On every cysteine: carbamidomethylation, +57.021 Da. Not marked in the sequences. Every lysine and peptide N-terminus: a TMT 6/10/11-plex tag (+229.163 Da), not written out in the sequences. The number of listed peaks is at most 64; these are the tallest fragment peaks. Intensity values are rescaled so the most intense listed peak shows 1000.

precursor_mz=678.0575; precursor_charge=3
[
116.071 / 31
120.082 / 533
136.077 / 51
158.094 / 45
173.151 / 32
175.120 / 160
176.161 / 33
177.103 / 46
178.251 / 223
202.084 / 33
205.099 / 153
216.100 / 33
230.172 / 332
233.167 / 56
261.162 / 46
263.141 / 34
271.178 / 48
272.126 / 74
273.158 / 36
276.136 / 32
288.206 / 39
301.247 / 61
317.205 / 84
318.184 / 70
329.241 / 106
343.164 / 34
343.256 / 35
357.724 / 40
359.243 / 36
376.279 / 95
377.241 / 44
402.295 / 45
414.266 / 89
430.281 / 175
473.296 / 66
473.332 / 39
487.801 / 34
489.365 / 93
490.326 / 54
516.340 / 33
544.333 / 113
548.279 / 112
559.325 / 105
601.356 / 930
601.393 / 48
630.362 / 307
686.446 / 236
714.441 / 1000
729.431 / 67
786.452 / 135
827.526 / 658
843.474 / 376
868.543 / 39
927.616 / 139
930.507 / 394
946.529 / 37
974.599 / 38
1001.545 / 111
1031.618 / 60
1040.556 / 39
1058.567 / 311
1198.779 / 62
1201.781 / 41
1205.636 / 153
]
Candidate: VSGAGILFGASGGVAEAALR
P(correct): 99%
Modified residues: only the fixed ones | Calculated monoisotopic mass: 2031.1316 Da | Bonds covered: 18 of 19 | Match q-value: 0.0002 | Protein match: Hydrogenase, Fe-only (Dhaf_2037, B8FRF9) | Location: 891-910 | Organism: Desulfitobacterium hafniense | Order not fixed by the main ion series: S2-G3
Marked peaks:
m/z 175.120: y1
m/z 288.206: y2
m/z 359.243: y3
m/z 430.281: y4
m/z 559.325: y5
m/z 630.362: y6
m/z 729.431: y7
m/z 786.452: y8
m/z 843.474: y9
m/z 930.507: y10
m/z 1001.545: y11
m/z 1058.567: y12
m/z 1205.636: y13
m/z 329.241: b1
m/z 473.296: b3
m/z 544.333: b4
m/z 601.356: b5
m/z 714.441: b6
m/z 827.526: b7
m/z 974.599: b8
m/z 1031.618: b9
m/z 158.094: y1-NH3
m/z 271.178: y2-NH3
m/z 1040.556: y12-H2O
m/z 301.247: a1
m/z 516.340: a4
m/z 686.446: a6
m/z 177.103: FG-CO internal
m/z 202.084: SGG internal
m/z 205.099: FG internal
m/z 216.100: SGA internal
m/z 233.167: LF-CO internal
m/z 261.162: LF internal
m/z 272.126: AEA internal
m/z 276.136: FGA internal
m/z 318.184: LFG internal
m/z 343.164: AEAA internal
m/z 120.082: immonium F
m/z 230.172: cleaved tag

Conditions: The material is from Desulfitobacterium hafniense DCB-2. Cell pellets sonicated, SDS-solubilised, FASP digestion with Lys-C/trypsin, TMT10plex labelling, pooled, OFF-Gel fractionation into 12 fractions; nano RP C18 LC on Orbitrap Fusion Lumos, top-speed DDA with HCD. For digestion, trypsin was used. Setup: Orbitrap Fusion Lumos, HCD.